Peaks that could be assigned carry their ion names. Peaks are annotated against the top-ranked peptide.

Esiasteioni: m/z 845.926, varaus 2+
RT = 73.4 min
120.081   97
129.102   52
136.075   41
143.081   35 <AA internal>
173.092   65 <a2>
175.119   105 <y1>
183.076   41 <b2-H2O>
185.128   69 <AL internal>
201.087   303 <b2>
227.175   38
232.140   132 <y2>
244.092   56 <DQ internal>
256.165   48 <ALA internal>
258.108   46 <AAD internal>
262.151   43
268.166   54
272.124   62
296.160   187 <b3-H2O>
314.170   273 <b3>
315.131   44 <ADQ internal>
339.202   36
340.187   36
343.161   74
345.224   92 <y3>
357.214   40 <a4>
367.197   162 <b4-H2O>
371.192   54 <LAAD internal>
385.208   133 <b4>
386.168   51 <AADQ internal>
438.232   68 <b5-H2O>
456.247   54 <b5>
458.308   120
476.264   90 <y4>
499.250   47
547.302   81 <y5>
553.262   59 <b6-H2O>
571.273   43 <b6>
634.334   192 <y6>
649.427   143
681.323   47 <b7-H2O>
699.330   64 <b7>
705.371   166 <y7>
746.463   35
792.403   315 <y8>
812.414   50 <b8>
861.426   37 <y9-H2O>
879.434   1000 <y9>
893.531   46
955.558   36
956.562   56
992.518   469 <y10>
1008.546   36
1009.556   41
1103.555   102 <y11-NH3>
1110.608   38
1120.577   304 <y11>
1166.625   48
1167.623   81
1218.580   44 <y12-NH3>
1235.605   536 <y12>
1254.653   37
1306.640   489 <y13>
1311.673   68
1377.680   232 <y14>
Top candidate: EALAADQLSSASAMLGR, confident, 99%
Intensity explained: 82%; Bonds covered: 15 of 16; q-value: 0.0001; From protein: Riboflavin biosynthesis protein (VC_0681, Q9KU48); Observed mass: 1689.837 Da

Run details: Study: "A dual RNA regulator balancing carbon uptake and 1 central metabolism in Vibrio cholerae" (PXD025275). This sample is of Vibrio cholerae O1 biovar El Tor str. N16961 origin. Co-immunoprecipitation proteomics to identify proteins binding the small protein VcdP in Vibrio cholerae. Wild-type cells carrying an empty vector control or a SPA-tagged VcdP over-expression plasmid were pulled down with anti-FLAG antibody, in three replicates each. Sample conditions: material: cell lysate immunoprecipitate; genotype: wild type with empty vector control; treatment: anti-FLAG pull-down; medium: LB; time: mid-log phase. The enzyme used for digestion was trypsin. The mass spectrometer used was Q Exactive Plus, with HCD as the fragmentation method.